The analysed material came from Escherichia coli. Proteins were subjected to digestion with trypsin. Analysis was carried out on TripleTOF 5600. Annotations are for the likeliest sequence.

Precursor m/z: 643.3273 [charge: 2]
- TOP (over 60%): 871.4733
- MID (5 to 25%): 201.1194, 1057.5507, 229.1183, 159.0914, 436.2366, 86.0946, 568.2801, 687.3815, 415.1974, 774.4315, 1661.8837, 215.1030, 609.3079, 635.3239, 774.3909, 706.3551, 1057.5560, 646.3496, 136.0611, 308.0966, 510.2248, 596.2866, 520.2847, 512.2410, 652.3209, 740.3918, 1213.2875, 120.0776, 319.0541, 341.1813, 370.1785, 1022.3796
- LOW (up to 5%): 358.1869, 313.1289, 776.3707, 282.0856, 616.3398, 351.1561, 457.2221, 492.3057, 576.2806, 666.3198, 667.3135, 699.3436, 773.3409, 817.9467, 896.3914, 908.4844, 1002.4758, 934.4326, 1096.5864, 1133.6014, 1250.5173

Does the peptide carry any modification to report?
No reportable modification.

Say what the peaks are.
616.3398 = y5 | 687.3815 = y6 +A | 871.4733 = y8 +PS | 436.2366 = y8(2+) | 1057.5507 = y9 +W | 229.1183 = b2 +DI | 415.1974 = b3 +W | 512.2410 = b4 +P | 652.3209 = b6-H2O | 201.1194 = a2 | 86.0946 = Imm-L/I | 159.0914 = Imm-W

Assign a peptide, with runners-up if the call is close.
DIWPSAQEIAR
Confidence: 0.90
Next best: -

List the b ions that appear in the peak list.
b2, b3 and b4.

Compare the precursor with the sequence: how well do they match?
Expected m/z 643.3304; deviation -4.8 ppm.

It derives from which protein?
Aconitate hydratase A (acnA, P25516), residues 586 to 596.

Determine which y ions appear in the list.
y5, y6, y8 and y9.